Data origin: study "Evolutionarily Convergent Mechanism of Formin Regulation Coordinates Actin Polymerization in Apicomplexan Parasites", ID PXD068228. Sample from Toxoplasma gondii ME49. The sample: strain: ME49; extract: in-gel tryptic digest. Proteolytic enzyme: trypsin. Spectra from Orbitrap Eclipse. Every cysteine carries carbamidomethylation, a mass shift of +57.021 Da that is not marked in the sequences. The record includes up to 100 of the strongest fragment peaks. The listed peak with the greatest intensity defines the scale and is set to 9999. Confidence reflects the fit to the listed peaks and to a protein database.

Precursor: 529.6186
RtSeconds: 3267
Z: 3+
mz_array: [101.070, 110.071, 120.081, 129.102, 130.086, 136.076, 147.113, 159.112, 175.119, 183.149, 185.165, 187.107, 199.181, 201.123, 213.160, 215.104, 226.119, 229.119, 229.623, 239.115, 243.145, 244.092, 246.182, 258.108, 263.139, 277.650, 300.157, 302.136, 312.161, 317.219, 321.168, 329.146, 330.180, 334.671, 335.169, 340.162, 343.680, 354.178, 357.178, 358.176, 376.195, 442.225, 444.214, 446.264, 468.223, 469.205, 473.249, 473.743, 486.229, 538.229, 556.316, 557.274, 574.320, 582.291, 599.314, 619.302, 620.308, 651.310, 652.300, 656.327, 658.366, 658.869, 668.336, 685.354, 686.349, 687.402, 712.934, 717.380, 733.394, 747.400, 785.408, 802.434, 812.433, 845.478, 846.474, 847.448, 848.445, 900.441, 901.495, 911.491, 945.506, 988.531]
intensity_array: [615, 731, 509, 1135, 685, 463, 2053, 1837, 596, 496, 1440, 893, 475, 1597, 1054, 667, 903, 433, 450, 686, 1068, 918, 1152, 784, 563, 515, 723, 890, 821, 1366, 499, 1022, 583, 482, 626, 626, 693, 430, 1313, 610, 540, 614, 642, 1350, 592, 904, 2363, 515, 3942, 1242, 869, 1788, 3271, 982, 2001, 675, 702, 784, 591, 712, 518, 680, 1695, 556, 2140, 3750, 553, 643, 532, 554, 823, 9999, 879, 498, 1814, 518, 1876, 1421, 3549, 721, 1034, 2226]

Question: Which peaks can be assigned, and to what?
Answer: {"147.113": "y1", "246.182": "y2", "317.219": "y3", "159.112": "y3²⁺", "446.264": "y4", "574.320": "y5", "687.402": "y6", "802.434": "y7", "901.495": "y8", "988.531": "y9", "243.145": "b2", "358.176": "b3", "486.229": "b4", "599.314": "b5", "300.157": "b5²⁺", "686.349": "b6", "343.680": "b6²⁺", "785.408": "b7", "900.441": "b8", "129.102": "y1-H2O", "130.086": "y1-NH3", "556.316": "y5-H2O", "226.119": "b2-NH3", "340.162": "b3-H2O", "468.223": "b4-H2O", "469.205": "b4-NH3", "582.291": "b5-NH3", "668.336": "b6-H2O", "334.671": "b6-H2O²⁺", "335.169": "b6-NH3²⁺", "330.180": "a3", "187.107": "internal SV", "201.123": "internal LS", "215.104": "internal VD", "229.119": "internal DL", "244.092": "internal DQ", "258.108": "internal QE", "302.136": "internal SVD", "329.146": "internal QEA", "357.178": "internal DQL", "101.070": "Imm-Q"}

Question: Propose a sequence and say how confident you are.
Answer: NKDQLSVDLQEAVK
Est. probability: 99%
Could also be: -

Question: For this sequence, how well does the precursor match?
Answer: +1.8 ppm, based on a calculated m/z of 529.6177.

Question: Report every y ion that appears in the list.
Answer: y1, y2, y3, y4, y5, y6, y7, y8 and y9.

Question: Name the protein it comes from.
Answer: Myosin F (TGME49_278870, A0A125YRU2), residues 650 to 663.